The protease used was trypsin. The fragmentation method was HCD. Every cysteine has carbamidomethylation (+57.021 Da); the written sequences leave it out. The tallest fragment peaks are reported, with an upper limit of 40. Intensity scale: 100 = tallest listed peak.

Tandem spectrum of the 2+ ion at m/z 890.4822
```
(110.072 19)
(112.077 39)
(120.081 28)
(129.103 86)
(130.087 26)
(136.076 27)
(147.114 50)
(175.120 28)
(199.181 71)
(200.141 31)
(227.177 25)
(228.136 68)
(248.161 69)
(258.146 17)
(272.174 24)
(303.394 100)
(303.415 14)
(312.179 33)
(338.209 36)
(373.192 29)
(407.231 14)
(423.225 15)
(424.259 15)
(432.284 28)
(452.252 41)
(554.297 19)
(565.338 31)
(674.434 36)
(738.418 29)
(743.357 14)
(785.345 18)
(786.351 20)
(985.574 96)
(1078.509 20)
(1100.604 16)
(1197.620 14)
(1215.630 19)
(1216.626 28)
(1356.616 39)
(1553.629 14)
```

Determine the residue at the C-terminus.
K, lysine.

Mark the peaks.
y1 +K 147.11; y2 +T 248.16; y4 +AI 432.28; y9 985.57; y10 +D 1100.60; y11 +D 1215.63; b3 +(-17.03)-QIL 338.21; b4 +N 452.25; b5 +I 565.34; y1-H2O 129.10; y1-NH3 130.09; y11-H2O 1197.62; b11-NH3 1216.63; a4 424.26; internal-PKNVD 554.30

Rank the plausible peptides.
(-17.03)-QILNIDDPKNVDAITK
Match probability: 0.99
Other possibilities: none close